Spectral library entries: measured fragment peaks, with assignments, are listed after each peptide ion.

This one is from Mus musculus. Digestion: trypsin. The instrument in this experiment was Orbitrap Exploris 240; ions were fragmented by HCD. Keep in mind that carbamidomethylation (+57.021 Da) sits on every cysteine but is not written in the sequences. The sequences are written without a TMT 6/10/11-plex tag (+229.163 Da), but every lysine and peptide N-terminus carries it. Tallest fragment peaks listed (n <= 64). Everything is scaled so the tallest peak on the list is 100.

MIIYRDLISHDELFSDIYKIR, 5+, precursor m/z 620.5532
110.0714(100) = immonium H|635.8723(73) = y8++|667.8896(73) = b9++|529.6242(69) = b11+++|461.3084(54) = y5++|572.6385(50) = b12+++|
562.3381(42) = y7++|814.4489(41) = y11++|692.4142(39) = y9++|658.8843(35) = b9-H2O++|756.9353(33) = y10++|624.3736(28) = b8++|
120.0809(20) = immonium F|567.8318(18) = b7++|653.8914(18)|563.3067(17)|511.2890(17) = b6++|505.6294(17)|
175.1192(15) = y1|858.4541(15) = b12++|793.9330(14) = b11++|610.3333(13) = b13+++|610.3766(11)|123.0806(11)|
149.0963(11)|230.1704(11) = intact tag|747.9308(11) = y10-H2O++|736.4192(11) = b10++|481.9497(10)|136.0759(10) = immonium Y|
117.0700(10)|133.1014(10)|125.0599(9)|119.0857(9)|474.2961(9) = b2|121.1013(9)|
518.8222(8) = y6++|177.0912(8)|616.9477(8) = prec-H2O^5|245.0769(8) = int(DE)|145.1014(8)|151.0755(8)|
587.3802(8) = b3|135.0806(7)|193.1227(7)|491.2822(7) = b10+++|589.3225(7) = y12+++ M+1|121.0649(7)|
617.3483(7) = prec-NH3^5 M+1|617.5474(7) = prec-NH3^5 M+2|175.1120(7)|133.0649(7)|201.1285(6)|617.1471(6) = prec-NH3^5|
141.0912(6)|157.1013(6)|147.0807(6)|219.1384(6)|340.1253(5) = int(SHD)|588.9905(5) = y12+++|
253.0935(5) = int(HD)|159.1170(5)|462.7812(5)|523.6205(5)
ID confidence: very high